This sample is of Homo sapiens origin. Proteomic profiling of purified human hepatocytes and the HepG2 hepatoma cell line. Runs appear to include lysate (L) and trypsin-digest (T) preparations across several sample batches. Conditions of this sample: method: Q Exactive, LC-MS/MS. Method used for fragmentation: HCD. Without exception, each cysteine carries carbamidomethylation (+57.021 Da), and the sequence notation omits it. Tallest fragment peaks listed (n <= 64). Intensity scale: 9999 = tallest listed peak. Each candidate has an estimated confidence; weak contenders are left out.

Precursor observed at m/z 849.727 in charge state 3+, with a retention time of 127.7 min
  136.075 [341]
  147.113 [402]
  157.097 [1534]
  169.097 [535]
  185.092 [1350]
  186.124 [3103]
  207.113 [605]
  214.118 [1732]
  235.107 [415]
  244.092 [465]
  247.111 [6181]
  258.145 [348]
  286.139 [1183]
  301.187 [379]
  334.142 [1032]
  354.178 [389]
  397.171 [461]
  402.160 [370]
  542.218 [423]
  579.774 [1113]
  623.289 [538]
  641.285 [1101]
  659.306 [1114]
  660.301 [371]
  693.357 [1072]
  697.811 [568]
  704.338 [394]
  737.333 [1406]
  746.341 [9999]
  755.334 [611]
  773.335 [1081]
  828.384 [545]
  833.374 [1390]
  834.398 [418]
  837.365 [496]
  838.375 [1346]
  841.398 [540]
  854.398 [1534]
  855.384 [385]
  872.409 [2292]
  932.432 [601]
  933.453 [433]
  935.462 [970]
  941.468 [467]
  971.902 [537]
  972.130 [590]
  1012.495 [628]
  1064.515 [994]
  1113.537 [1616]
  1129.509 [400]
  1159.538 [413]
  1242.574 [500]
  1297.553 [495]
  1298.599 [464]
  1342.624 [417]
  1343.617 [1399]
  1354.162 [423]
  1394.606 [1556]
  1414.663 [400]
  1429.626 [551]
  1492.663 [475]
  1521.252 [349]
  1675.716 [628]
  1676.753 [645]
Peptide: NVSAGTQDVPSPPSDYVERVDSPM (90%)
Modifications: none | Formula: C107H167N29O41S | Calculated mass: 2546.1595 Da | Backbone bonds with an ion: 11 of 23
Fragment annotation: 247.11 y2 | 334.14 y3 | 704.34 y6 | 833.37 y7 | 932.43 y8 | 1297.55 y11 | 1394.61 y12 | 697.81 y12++ | 746.34 y13++ | 838.38 y15++ | 214.12 b2 | 773.34 b8 | 872.41 b9 | 737.33 y13-H2O++ | 354.18 b4-H2O | 641.29 b7-NH3 | 755.33 b8-H2O | 854.40 b9-H2O | 855.38 b9-NH3 | 186.12 a2 | 157.10 int(PS-CO) | 185.09 int(PS) | 244.09 int(QD) | 258.15 int(VSA) | 397.17 int(PPSD) | 402.16 int(GTQD) | 136.08 Imm-Y